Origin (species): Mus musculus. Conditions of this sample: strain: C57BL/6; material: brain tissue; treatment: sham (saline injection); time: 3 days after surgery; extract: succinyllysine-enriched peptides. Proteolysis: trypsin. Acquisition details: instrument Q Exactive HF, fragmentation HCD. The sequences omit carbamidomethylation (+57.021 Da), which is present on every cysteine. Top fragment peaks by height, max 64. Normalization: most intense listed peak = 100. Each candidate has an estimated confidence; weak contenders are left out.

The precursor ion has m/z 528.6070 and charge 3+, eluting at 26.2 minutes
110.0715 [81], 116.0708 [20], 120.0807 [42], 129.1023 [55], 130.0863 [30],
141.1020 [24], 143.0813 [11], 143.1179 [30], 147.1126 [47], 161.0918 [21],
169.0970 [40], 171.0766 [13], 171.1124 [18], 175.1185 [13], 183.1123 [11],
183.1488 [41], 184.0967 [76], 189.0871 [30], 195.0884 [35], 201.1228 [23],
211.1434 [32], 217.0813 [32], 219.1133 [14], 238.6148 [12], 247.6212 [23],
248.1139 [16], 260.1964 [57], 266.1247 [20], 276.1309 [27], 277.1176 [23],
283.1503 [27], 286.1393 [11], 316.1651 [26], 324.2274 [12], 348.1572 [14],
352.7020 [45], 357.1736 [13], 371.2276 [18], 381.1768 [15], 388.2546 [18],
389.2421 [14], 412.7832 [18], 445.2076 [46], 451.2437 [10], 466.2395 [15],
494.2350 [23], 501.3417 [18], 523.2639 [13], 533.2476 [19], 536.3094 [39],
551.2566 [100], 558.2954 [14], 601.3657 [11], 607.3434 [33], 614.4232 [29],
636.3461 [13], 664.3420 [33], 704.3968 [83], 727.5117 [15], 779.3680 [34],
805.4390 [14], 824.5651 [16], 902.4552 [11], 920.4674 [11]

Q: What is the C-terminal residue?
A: Lysine (K).

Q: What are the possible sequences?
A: HGAK(succ)GLDTPAFELK (confidence 0.99)

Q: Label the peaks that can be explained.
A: 147.1126 is y1+; 260.1964 is y2+; 389.2421 is y3+; 536.3094 is y4+; 607.3434 is y5+; 704.3968 is y6+; 352.7020 is y6++; 805.4390 is y7+; 920.4674 is y8+; 195.0884 is b2+; 266.1247 is b3+; 494.2350 is b4+; 247.6212 is b4++; 551.2566 is b5+; 276.1309 is b5++; 664.3420 is b6+; 779.3680 is b7+; 129.1023 is y1-H2O+; 130.0863 is y1-NH3+; 371.2276 is y3-H2O+; 902.4552 is y8-H2O+; 248.1139 is b3-H2O+; 238.6148 is b4-H2O++; 533.2476 is b5-H2O+; 466.2395 is a4+; 523.2639 is a5+; 636.3461 is a6+; 141.1020 is int. PA-CO; 143.1179 is int. GL-CO; 169.0970 is int. PA; 171.1124 is int. GL; 189.0871 is int. DT-CO; 217.0813 is int. DT; 219.1133 is int. AF; 277.1176 is int. FE; 286.1393 is int. K(succ)G; 316.1651 is int. PAF; 348.1572 is int. AFE; 357.1736 is int. GAK(succ); 445.2076 is int. PAFE; 558.2954 is int. PAFEL; 110.0715 is immonium H; 120.0807 is immonium F

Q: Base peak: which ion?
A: mz=551.2566; ion=b5+; description=the first 5 residues (HGAKG), charge 1+

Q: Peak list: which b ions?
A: b2, b3, b4, b5, b6 and b7.

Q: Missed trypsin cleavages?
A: None.